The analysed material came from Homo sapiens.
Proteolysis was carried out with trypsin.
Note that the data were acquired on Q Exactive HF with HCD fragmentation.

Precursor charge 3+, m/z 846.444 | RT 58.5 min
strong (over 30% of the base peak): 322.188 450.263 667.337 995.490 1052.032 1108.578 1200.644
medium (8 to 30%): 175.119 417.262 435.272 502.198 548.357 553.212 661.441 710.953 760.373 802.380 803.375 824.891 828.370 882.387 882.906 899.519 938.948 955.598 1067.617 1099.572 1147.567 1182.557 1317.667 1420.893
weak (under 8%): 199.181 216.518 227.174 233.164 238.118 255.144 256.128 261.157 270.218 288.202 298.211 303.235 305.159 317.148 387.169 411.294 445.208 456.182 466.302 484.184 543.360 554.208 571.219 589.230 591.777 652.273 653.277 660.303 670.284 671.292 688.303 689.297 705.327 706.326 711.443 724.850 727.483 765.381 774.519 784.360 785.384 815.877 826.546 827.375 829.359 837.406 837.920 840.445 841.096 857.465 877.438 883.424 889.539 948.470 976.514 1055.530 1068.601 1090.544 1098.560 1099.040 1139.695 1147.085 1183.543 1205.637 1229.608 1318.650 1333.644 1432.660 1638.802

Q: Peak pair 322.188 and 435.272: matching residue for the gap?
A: That is a gap of 113.084, so it matches leucine or isoleucine (L/I) (residue mass 113.084).

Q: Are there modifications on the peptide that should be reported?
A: Yes, this peptide has propionylation on K2.

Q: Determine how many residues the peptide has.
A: Length: 22 residues.

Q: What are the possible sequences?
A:
1. HK(+56.03)IIILDEADSMTDGAQQALRR, probability 0.90

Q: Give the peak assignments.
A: y20++ = 1108.578; b2 = 322.188; y19++ = 1052.032; y8++ = 450.263; y12++ = 667.337; y18++ = 995.490; y21++ = 1200.644; b3-H2O = 417.262; y15++ = 824.891; y17++ = 938.948; y8 = 899.519; b3 = 435.272; y1 = 175.119; b5 = 661.441; b4 = 548.357; y14++ = 760.373; y20-H2O++ = 1099.572; y10-NH3 = 1098.560; internal K(+56.03)I-CO = 270.218; precursor-H2O+++ = 840.445; internal K(+56.03)I = 298.211; internal K(+56.03)II = 411.294; b14 = 1638.802; y11-NH3 = 1229.608; y13++ = 724.850; y15-H2O++ = 815.877; b2-NH3 = 305.159; b6 = 774.519; internal II-CO = 199.181; internal II = 227.174